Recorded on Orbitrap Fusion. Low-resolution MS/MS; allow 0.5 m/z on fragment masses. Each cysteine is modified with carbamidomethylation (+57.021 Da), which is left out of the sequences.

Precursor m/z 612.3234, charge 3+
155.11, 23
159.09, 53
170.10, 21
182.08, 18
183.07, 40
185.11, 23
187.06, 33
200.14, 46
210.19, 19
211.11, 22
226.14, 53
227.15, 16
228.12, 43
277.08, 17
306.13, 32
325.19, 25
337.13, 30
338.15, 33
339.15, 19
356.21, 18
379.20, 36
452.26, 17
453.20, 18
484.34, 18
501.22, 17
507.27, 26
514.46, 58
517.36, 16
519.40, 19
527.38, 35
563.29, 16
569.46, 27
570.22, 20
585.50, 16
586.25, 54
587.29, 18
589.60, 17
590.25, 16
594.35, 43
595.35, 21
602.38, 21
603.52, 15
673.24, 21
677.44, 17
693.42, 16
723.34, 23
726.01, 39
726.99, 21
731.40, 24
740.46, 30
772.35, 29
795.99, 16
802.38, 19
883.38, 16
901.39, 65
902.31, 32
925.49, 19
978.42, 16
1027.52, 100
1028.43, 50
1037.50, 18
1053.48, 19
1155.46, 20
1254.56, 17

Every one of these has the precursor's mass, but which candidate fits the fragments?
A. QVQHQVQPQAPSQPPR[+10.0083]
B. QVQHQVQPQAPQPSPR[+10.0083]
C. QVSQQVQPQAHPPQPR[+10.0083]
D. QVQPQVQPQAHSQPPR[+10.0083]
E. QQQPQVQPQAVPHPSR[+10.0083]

Which one? D, QVQPQVQPQAHSQPPR[+10.0083]. Matched b and y ions: 7 for A, 5 for B, 5 for C, 14 for D and 5 for E.

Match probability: 99%
Identified fragments:
y9	1027.52
y9^2+	514.46
y9 isotope	1028.43
a2	200.14
b2	228.12
y5	594.35
y3	379.20
b3-H2O	338.15
y13^2+	740.46
y4	507.27
y6	731.40
y1	185.11
b2-NH3	211.11
y5 isotope	595.35
y10	1155.46
y7	802.38
b2-H2O	210.19
b4	453.20
b3	356.21
y11	1254.56
b9^2+	517.36
b5-H2O	563.29